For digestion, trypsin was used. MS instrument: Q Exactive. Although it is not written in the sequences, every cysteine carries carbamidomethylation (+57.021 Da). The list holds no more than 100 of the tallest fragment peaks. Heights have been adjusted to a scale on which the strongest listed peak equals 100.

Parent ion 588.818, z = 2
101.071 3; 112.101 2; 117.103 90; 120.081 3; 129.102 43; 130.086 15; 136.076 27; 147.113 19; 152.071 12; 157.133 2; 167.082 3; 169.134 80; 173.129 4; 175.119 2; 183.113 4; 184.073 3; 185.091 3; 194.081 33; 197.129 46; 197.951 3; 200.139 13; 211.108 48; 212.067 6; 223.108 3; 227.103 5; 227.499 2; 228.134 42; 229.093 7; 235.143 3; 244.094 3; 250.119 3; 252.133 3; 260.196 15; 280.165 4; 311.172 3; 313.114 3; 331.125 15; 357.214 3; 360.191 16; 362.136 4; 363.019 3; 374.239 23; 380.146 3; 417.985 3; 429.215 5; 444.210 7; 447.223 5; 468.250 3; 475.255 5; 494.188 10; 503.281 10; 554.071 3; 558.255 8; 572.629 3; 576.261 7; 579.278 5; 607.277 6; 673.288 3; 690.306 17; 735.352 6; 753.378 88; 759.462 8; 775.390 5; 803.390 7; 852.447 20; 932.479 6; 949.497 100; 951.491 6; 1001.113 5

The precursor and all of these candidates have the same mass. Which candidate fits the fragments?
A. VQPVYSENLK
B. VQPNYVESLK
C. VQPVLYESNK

Choose A, VQPVYSENLK.

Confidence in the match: 99%
Ions assigned: [(101.07, "Q immonium"), (129.10, "y1-H2O"), (130.09, "y1-NH3"), (136.08, "Y immonium"), (147.11, "y1"), (169.13, "internal PV-CO"), (197.13, "internal PV"), (200.14, "a2"), (211.11, "b2-NH3"), (228.13, "b2"), (244.09, "internal EN"), (260.20, "y2"), (313.11, "internal SEN-H2O"), (331.13, "internal SEN"), (357.21, "y3-NH3"), (360.19, "internal PVY"), (362.14, "internal YSE-H2O"), (374.24, "y3"), (380.15, "internal YSE"), (444.21, "internal SENL"), (447.22, "internal PVYS"), (475.26, "y8(2+)"), (494.19, "internal YSEN"), (503.28, "y4"), (690.31, "internal PVYSEN"), (753.38, "y6"), (803.39, "b7"), (852.45, "y7"), (932.48, "y8-NH3"), (949.50, "y8")]